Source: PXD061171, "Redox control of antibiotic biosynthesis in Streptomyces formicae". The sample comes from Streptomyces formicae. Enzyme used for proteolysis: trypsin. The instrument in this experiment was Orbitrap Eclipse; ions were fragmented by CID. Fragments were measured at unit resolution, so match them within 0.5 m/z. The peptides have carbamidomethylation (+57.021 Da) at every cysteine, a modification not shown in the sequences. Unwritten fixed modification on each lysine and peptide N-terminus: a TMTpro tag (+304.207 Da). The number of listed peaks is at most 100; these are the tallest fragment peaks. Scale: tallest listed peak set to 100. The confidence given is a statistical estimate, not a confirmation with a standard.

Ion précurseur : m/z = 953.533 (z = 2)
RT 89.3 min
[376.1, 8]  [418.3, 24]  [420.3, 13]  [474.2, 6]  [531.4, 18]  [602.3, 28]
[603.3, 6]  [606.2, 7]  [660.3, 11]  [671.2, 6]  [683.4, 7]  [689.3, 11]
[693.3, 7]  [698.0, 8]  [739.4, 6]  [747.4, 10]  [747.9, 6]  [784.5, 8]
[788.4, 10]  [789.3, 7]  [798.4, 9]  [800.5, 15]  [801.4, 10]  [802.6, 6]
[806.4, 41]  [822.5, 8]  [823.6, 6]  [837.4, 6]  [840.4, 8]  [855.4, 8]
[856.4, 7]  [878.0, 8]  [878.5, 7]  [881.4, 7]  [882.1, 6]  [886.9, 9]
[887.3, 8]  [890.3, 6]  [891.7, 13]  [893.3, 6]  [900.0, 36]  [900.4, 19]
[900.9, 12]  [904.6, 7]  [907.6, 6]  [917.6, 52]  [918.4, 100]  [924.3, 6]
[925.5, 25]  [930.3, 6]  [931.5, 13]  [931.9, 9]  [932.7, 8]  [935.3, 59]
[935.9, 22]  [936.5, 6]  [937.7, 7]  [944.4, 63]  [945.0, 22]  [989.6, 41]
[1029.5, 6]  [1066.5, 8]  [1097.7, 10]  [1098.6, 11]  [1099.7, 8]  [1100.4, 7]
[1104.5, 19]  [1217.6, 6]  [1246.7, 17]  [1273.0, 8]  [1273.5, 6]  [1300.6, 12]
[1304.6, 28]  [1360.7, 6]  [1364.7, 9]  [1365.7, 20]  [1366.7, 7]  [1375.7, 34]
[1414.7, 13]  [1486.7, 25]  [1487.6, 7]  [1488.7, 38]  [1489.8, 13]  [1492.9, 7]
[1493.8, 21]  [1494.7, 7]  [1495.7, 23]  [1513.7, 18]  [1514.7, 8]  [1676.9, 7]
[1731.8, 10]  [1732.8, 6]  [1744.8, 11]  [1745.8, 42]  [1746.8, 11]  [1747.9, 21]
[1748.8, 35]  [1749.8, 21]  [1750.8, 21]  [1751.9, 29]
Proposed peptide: LLASIDSLENGGGTVR (99%)
Elemental formula: C75[13C]7H141N21[15N]2O28
Intensity explained: 30%
Bonds covered: 9 of 15
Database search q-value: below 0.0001
Protein: Antitoxin (KY5_3663, A0A291QAG3)
Taxon: Streptomyces formicae
Precursor neutral mass: 1905.051 Da
Order taken from the database: S7-E9, G11-V15
Peak assignments:
944.4 → prec-H2O++
917.6 → b6
989.6 → y10
1488.7 → y15
1375.7 → y14
602.3 → b3
1304.6 → y13
418.3 → b1
1104.5 → y11
531.4 → b2
1513.7 → b13-H2O
1246.7 → b9
1489.8 → y15 isotope
660.3 → y7
689.3 → b4
1731.8 → b15
784.5 → b5-H2O
1732.8 → b15 isotope
1217.6 → y12
603.3 → b3 isotope
1360.7 → b10